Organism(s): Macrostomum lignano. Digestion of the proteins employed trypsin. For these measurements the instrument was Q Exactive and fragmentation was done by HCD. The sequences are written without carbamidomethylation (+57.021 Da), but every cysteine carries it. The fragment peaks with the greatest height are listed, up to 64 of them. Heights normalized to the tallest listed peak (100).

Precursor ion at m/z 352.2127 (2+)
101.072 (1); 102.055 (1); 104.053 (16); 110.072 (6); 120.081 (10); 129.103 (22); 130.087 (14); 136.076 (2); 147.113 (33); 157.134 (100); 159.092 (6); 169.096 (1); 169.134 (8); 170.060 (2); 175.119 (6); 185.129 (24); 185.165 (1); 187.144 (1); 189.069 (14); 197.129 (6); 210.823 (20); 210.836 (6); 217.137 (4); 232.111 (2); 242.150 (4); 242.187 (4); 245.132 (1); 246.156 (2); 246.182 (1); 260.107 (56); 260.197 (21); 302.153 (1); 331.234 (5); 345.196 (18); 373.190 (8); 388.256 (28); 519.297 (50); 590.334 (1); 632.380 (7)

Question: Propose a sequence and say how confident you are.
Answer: {"ALMGAIK": "confident, 99%"}

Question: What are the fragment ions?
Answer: 104.05: immonium M, 129.10: y_1-H2O, 130.09: y_1-NH3, 147.11: y_1, 157.13: a_2, 185.13: b_2, 189.07: internal MG, 217.14: internal LM-CO, 242.15: internal GAI, 242.19: y_2-H2O, 245.13: internal LM, 260.11: internal MGA, 260.20: y_2, 302.15: internal LMG, 331.23: y_3, 345.20: a_4, 373.19: b_4, 388.26: y_4, 519.30: y_5, 632.38: y_6